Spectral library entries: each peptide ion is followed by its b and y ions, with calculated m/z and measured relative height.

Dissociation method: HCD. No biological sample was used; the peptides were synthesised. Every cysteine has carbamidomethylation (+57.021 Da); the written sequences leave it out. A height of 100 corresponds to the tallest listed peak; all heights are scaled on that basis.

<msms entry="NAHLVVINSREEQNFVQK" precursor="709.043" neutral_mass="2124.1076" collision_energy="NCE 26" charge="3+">
<mz_values>147.113 186.087 275.171 323.146 374.240 436.230 535.299 632.818 634.367 635.351 681.860 689.839 745.889 746.381 747.451 763.410 795.915 802.911 845.450 876.445 901.992 925.979 970.521 990.008</mz_values>
<intensity_values>12 4 14 43 5 32 16 4 7 2 5 7 5 18 4 2 34 23 100 23 88 14 21 4</intensity_values>
<assignment>"y1" "b2" "y2" "b3" "y3" "b4" "b5" "y10 2+" "b6" "y5" "b12 2+" "y11 2+" "b13 2+" "y12 2+" "b7" "y6" "y13 2+" "b14 2+" "y14 2+" "b15 2+" "y15 2+" "b16 2+" "y16 2+" "b17 2+"</assignment>
</msms>

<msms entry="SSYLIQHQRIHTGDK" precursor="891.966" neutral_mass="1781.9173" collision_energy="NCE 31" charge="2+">
<mz_values>319.161 338.135 420.209 451.219 546.289 557.268 564.303 610.318 666.860 670.352 682.365 723.402 732.889 761.400 804.934 818.913 826.453 829.420 954.512 957.479 1091.570 1113.580 1219.629 1226.664 1332.713 1363.723</mz_values>
<intensity_values>15 45 40 45 10 25 15 10 15 5 20 15 10 10 10 100 15 10 20 5 50 20 45 20 15 25</intensity_values>
<assignment>"y3" "b3" "y4" "b4" "y9 2+" "y5" "b5" "y10 2+" "y11 2+" "y6" "b11 2+" "y12 2+" "b12 2+" "b13 2+" "y13 2+" "b14 2+" "y7" "b7" "y8" "b8" "y9" "b9" "y10" "b10" "y11" "b11"</assignment>
</msms>

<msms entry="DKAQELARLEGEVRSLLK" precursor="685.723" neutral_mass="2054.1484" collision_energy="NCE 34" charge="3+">
<mz_values>147.113 244.129 260.197 315.166 358.245 443.225 451.277 456.749 460.313 513.291 572.267 577.812 650.391 670.844 685.909 715.482 742.451 806.973 871.002 898.487 901.547 906.521 912.490 955.029 1030.589 1143.673</mz_values>
<intensity_values>8 14 3 10 1 2 1 2 1 2 1 3 3 1 9 5 15 31 46 10 5 100 1 4 2 2</intensity_values>
<assignment>"y1" "b2" "y2" "b3" "y6 2+" "b4" "y8 2+" "b8 2+" "y4" "b9 2+" "b5" "b10 2+" "y11 2+" "b12 2+" "y12 2+" "y6" "y13 2+" "y14 2+" "y15 2+" "b16 2+" "y8" "y16 2+" "b8" "b17 2+" "y9" "y10"</assignment>
</msms>

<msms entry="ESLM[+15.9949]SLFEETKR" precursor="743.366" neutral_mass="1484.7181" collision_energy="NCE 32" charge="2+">
<mz_values>175.119 217.082 303.214 330.166 404.262 405.211 461.753 477.201 505.269 533.304 564.233 578.787 635.329 662.347 677.317 678.845 809.415 922.499 1009.531 1156.567 1269.651 1311.614</mz_values>
<intensity_values>26 11 6 12 16 2 2 6 6 22 3 23 17 37 2 9 100 38 89 18 2 2</intensity_values>
<assignment>"y1" "b2" "y2" "b3" "y3" "y6 2+" "y7 2+" "b4" "y8 2+" "y4" "b5" "y9 2+" "y10 2+" "y5" "b6" "y11 2+" "y6" "y7" "y8" "y9" "y10" "b11"</assignment>
</msms>

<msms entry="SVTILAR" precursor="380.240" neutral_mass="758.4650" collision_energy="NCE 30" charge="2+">
<mz_values>175.119 187.108 246.156 288.155 359.240 472.324 573.372</mz_values>
<intensity_values>13 18 5 3 29 16 100</intensity_values>
<assignment>"y1" "b2" "y2" "b3" "y3" "y4" "y5"</assignment>
</msms>

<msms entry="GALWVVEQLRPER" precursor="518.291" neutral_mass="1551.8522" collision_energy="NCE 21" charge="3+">
<mz_values>129.066 242.150 399.733 428.229 464.254 513.788 527.298 563.322 626.366 656.362 712.904</mz_values>
<intensity_values>2 14 2 10 8 43 5 100 1 82 8</intensity_values>
<assignment>"b2" "b3" "y6 2+" "b4" "y7 2+" "y8 2+" "b5" "y9 2+" "b6" "y10 2+" "y11 2+"</assignment>
</msms>

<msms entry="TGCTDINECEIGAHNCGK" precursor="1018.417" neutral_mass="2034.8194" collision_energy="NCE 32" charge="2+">
<mz_values>319.107 364.165 478.208 535.182 615.267 648.266 686.304 743.325 762.309 856.409 1145.483 1274.525 1388.568 1501.652 1616.679</mz_values>
<intensity_values>35 20 39 66 58 17 25 100 15 46 41 39 76 20 16</intensity_values>
<assignment>"b3" "y3" "y4" "b5" "y5" "b6" "y6" "y7" "b7" "y8" "y10" "y11" "y12" "y13" "y14"</assignment>
</msms>

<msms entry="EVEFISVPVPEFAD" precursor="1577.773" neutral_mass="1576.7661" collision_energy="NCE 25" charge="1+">
<mz_values>229.118 352.150 358.161 505.229 578.246 618.313 705.345 774.367 804.414 873.435 960.467 1000.535</mz_values>
<intensity_values>2 2 4 12 72 10 8 100 8 7 3 2</intensity_values>
<assignment>"b2" "y3" "b3" "b4" "y5" "b5" "b6" "y7" "b7" "y8" "y9" "b9"</assignment>
</msms>

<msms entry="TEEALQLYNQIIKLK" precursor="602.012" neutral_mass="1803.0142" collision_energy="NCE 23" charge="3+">
<mz_values>231.098 360.140 388.292 431.177 501.376 510.316 544.261 566.858 630.887 687.429 722.948 785.404 787.469 851.991 856.561 1019.625</mz_values>
<intensity_values>28 5 1 2 1 2 1 3 8 10 20 1 100 11 2 1</intensity_values>
<assignment>"b2" "b3" "y3" "b4" "y4" "y8 2+" "b5" "y9 2+" "y10 2+" "y11 2+" "y12 2+" "b7" "y13 2+" "y14 2+" "y7" "y8"</assignment>
</msms>

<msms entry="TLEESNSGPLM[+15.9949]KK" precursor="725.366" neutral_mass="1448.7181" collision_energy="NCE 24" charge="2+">
<mz_values>215.139 618.300 977.508 1235.594</mz_values>
<intensity_values>50 100 25 25</intensity_values>
<assignment>"b2" "y11 2+" "y9" "y11"</assignment>
</msms>

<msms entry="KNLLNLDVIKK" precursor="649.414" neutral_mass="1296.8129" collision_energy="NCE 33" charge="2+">
<mz_values>147.113 243.145 275.208 388.292 469.313 487.360 585.366 602.387 696.440 715.471 811.467 829.514 910.536 942.598 1023.620 1055.682 1169.725</mz_values>
<intensity_values>100 13 47 13 7 13 3 7 3 3 13 13 10 13 10 10 10</intensity_values>
<assignment>"y1" "b2" "y2" "y3" "b4" "y4" "y10 2+" "y5" "b6" "y6" "b7" "y7" "b8" "y8" "b9" "y9" "y10"</assignment>
</msms>